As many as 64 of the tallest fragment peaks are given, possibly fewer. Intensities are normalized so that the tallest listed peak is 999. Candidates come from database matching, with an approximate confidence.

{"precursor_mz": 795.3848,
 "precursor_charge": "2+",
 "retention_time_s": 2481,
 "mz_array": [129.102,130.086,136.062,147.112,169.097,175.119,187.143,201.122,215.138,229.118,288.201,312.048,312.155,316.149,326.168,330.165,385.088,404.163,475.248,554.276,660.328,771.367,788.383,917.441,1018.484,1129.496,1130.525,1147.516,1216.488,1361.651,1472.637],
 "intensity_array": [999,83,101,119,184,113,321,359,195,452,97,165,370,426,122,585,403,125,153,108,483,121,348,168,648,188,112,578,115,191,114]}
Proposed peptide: VETLETEQGQQEAK
Probability: 0.99
Modified residues: none | Elemental formula: C65H108N18O28 | Theoretical neutral mass: 1588.7580 Da | Precursor mass error: -1.9 ppm | Residues whose order the peaks leave open: V1-E2, G9-Q10, Q11-A13
Labelled peaks: {"129.102": "y1-H2O", "130.086": "y1-NH3", "147.112": "y1", "187.143": "int(TL-CO)", "201.122": "a2", "215.138": "int(TL)", "229.118": "b2", "312.155": "b3-H2O", "330.165": "b3", "475.248": "y4", "554.276": "b5-H2O", "660.328": "y6", "771.367": "y7-NH3", "788.383": "y7", "917.441": "y8", "1018.484": "y9", "1129.496": "y10-H2O", "1147.516": "y10", "1361.651": "y12"}

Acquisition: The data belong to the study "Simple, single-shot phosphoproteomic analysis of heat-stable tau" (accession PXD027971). Species listed for the study: Macaca mulatta and Rattus norvegicus. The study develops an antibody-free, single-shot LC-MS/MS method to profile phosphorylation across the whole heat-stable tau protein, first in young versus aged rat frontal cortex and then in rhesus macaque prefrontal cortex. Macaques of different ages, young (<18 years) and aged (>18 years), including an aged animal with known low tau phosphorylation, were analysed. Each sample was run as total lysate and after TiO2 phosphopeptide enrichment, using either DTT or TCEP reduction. The sample: material: dorsolateral prefrontal cortex; time: 25.3 years of age; age group: aged; extract: heat-stable fraction, total lysate (unenriched). Proteins were digested with trypsin. Note that the instrument was Q Exactive.